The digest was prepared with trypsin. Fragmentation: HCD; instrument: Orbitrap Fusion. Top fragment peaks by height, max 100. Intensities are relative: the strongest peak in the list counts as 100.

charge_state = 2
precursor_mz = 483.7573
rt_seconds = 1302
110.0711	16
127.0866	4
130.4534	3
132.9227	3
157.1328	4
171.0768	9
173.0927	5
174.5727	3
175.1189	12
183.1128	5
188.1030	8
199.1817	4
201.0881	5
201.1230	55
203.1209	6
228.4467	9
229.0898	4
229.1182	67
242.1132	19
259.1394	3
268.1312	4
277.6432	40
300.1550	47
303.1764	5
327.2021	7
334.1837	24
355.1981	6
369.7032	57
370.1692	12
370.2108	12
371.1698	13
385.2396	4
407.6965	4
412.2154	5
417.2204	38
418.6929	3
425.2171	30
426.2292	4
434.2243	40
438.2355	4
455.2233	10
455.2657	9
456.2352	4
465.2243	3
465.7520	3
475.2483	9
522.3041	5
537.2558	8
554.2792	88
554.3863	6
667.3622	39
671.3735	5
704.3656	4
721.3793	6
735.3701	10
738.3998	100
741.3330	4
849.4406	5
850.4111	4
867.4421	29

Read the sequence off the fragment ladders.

The neutral mass calculated from the precursor m/z 483.7573 and charge 2+ is 965.500 Da.

y series | from C-terminus | start H2O + H+ (19.018):
y1 175.1189: +156.1011 = R
y2 303.1764: +128.0575 = Q
y3 417.2204: +114.0440 = N
y4 554.2792: +137.0588 = H
y5 667.3622: +113.0830 = L/I
y6 738.3998: +71.0376 = A
y7 867.4421: +129.0423 = E
Remaining mass between the last y ion and MH+: 99.07 = V

b ions in order from the N-terminus, measured from a proton (1.007):
b2 229.1182: +228.1109 = a gap that could be D + L/I, or E + V, or M + P
b3 300.1550: +71.0368 = A

With a calculated mass of 965.504 Da, VEALHNQR is the matched peptide. The steps do not tell L from I, so the letters chosen there are not shown by the ladders.

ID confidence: very high
Ions assigned:
110.0711: imm(H)
173.0927: internal-EA-CO
175.1189: y1
201.0881: internal-EA
201.1230: a2
229.1182: b2
277.6432: y4²⁺
300.1550: b3
303.1764: y2
334.1837: y5²⁺
369.7032: y6²⁺
417.2204: y3
425.2171: y7-H2O²⁺
434.2243: y7²⁺
475.2483: precursor-NH3²⁺
537.2558: y4-NH3
554.2792: y4
667.3622: y5
721.3793: y6-NH3
738.3998: y6
850.4111: y7-NH3
867.4421: y7